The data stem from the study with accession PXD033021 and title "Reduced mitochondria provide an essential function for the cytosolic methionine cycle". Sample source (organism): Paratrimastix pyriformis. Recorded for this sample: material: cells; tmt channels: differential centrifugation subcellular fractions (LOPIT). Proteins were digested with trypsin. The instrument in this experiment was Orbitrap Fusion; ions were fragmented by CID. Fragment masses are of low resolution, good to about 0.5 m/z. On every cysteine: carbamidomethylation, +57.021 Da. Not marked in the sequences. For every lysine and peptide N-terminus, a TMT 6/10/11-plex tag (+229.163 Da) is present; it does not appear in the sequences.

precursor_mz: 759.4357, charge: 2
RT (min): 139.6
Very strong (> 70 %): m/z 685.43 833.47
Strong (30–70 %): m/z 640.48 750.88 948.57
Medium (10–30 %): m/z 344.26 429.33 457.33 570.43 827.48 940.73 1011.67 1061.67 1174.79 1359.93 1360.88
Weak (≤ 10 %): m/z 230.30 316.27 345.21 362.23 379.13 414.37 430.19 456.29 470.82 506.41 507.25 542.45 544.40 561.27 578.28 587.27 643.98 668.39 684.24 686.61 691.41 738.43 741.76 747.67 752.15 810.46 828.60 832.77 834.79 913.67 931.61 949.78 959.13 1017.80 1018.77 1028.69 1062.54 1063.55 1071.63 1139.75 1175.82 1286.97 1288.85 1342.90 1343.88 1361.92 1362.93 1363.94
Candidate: NLIDAAIAQFGR
Estimated confidence: very high, 99%
Next best: none close
Cleavages seen: 9 of 11
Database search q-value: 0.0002
Protein's organism: Paratrimastix pyriformis
What each peak is: {"y3 +FGR": 379.13, "y4 +Q": 507.25, "y5 +A": 578.28, "y6 +I": 691.41, "y8 +AA": 833.47, "y9 +D": 948.57, "y10 +I": 1061.67, "y11 +L": 1174.79, "b1 +N": 344.26, "b2 +L": 457.33, "b3 +I": 570.43, "b4 +D": 685.43, "b6 +AA": 827.48, "b7 +I": 940.73, "b8 +A": 1011.67, "b9 +Q": 1139.75, "b11 +FG": 1343.88, "y3-17": 362.23, "y5-17": 561.27, "b4-17": 668.39, "b5-18": 738.43, "b6-17": 810.46, "a1": 316.27, "a2": 429.33, "a3": 542.45, "precursor-18^2+": 750.88, "b4 iso1": 686.61, "b6 iso1": 828.60, "y10 iso1": 1062.54, "y11 iso1": 1175.82}